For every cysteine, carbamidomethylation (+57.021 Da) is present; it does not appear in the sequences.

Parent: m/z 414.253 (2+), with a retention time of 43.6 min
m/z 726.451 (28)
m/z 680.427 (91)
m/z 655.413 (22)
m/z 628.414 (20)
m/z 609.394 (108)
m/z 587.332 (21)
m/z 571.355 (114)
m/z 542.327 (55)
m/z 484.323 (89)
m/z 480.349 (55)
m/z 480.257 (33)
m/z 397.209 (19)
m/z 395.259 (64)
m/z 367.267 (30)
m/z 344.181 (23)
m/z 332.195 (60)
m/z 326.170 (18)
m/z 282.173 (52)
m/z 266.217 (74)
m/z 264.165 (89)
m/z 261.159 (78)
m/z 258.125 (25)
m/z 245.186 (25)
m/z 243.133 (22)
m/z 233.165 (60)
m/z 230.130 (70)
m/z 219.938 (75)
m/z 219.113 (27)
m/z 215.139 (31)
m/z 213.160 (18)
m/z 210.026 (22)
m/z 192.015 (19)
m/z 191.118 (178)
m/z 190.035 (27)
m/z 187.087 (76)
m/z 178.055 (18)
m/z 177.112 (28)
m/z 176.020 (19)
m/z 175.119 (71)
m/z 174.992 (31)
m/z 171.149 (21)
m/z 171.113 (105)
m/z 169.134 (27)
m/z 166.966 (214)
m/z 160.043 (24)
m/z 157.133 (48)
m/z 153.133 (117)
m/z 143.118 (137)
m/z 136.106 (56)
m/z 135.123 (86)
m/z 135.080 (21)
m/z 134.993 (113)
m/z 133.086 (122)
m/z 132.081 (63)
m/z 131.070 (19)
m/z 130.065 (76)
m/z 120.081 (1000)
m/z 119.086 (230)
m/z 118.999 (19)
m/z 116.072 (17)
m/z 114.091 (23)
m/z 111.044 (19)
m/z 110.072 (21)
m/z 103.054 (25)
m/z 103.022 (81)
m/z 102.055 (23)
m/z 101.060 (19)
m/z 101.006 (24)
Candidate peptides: {"FAELTLK[Label:13C(6)]": "fairly confident"}
Elemental formula: C33[13C]6H64N8O11; Theoretical neutral mass: 826.4896 Da; Intensity explained: 40%; Backbone bonds with an ion: 6 of 6; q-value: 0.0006; Protein: Cytosolic 10-formyltetrahydrofolate dehydrogenase (Aldh1l1, Q8R0Y6); Residues: 609-615; Stretches of unproven order: none
Ions assigned: {"153.133": "y1", "266.217": "y2", "367.267": "y3", "480.349": "y4", "609.394": "y5", "680.427": "y6", "219.113": "b2", "135.123": "y1-H2O", "136.106": "y1-NH3", "191.118": "a2", "326.170": "int. ELT-H2O", "344.181": "int. ELT", "102.055": "imm E", "120.081": "imm F"}

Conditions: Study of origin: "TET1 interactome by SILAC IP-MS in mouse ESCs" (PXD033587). Species: Mus musculus. Conditions of this sample: material: embryonic stem cells; silac mix: Tet1 FLAG IP (light) vs empty vector IP (heavy). The peptides come from proteins digested with trypsin. The spectra come from LTQ Orbitrap Velos, and fragmentation was by HCD.